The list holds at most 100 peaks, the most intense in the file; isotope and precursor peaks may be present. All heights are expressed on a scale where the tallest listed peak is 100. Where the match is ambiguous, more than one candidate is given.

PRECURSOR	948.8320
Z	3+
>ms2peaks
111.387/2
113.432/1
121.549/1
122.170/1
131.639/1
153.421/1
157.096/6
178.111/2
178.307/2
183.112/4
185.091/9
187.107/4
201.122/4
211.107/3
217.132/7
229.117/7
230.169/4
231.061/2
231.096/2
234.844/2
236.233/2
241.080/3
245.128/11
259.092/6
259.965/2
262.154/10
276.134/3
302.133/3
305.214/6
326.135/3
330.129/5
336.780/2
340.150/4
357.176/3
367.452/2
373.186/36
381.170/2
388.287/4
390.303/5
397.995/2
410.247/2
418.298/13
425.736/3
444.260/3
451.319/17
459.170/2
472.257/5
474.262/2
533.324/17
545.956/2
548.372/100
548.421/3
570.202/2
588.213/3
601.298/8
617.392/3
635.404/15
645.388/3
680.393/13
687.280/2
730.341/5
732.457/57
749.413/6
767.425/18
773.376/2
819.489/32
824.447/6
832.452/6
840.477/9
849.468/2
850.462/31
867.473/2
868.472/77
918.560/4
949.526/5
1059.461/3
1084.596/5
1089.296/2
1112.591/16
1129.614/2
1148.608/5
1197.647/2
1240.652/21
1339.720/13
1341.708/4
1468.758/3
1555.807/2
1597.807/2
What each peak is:
157.096  int(SP-CO)
185.091  int(SP)
187.107  int(VS)
201.122  int(VE-CO)
211.107  int(VE-H2O)
217.132  int(PF-CO)
229.117  int(VE)
231.061  int(DD)
231.096  int(EE-CO)
241.080  int(EE-H2O)
245.128  int(PF)
259.092  int(EE)
276.134  int(FQ)
302.133  int(DVS)
305.214  intact tag
330.129  int(VDD)
357.176  int(QVE)
373.186  int(PFQ)
390.303  a1
410.247  y5++
418.298  b1
451.319  y1
459.170  int(EVDD)
472.257  int(PFQV)
533.324  b2
548.372  y2
601.298  int(PFQVE)
617.392  y3-H2O
635.404  y3
680.393  b3
730.341  int(PFQVEE)
732.457  y4
749.413  b4-H2O
767.425  b4
819.489  y5
840.477  a5
850.462  b5-H2O
868.472  b5
918.560  y6
1084.596  a7
1112.591  b7
1148.608  y8
1240.652  b8
1339.720  b9
1468.758  b10
1597.807  b11
Proposed peptide: [+304.2071]-IDFSTPFQVEEVDDVSPSPK[+304.2071]
Posterior probability: 99%
Elemental formula: C116[13C]14H200N24[15N]4O42 | Calculated monoisotopic mass: 2843.4726 Da | Precursor mass error: +0.6 ppm | Matched intensity: 84% | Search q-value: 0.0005 | Residues whose order the peaks leave open: P6-F7

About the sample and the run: Sample species: Mus musculus. Peptides were generated by digestion with trypsin. Mass spectrometer used: Orbitrap Fusion Lumos.